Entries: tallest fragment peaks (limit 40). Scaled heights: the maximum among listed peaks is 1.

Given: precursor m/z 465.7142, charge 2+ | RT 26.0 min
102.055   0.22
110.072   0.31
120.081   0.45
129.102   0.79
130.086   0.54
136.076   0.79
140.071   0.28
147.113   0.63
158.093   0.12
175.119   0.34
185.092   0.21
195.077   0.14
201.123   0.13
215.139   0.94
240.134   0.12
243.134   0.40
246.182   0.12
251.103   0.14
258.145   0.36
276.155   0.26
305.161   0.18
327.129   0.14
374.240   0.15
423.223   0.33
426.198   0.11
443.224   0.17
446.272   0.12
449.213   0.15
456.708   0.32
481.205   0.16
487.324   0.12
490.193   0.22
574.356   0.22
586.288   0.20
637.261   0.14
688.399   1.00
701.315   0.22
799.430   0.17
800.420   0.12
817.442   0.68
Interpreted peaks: 147.113 [y1 +K], 276.155 [y2 +E], 423.223 [y3 +F], 586.288 [y4 +Y], 701.315 [y5 +D], 129.102 [y1-H2O], 130.086 [y1-NH3], 258.145 [y2-H2O], 327.129 [b3-H2O], 490.193 [b4-H2O], 637.261 [b5-H2O], 456.708 [precursor-H2O++], 102.055 [immonium E], 120.081 [immonium F], 136.076 [immonium Y]
Top candidate: QTDYFEK
Chance of being right: 99%
Precursor error: +0.8 ppm
Matched intensity: 46%
Order not shown by the fragments: Q1-T2
Apparently also in the isolation window: IENSLQVK [z=2] - 243.134 [b2], 246.182 [y2], 374.240 [y3], 487.324 [y4], 574.356 [y5], 688.399 [y6], 817.442 [y7]

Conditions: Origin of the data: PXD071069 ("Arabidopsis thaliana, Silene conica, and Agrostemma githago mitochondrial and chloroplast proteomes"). Sample details: organism: Arabidopsis thaliana; strain: Col-0; material: purified chloroplasts from rosette leaves; time: about 9 weeks after sowing; medium: potting mix, short day (10 h light); extract: PreOmics iST lysis, S-trap tryptic digest. Proteins were cut into peptides with trypsin. MS instrument: Q Exactive HF | fragmentation: HCD.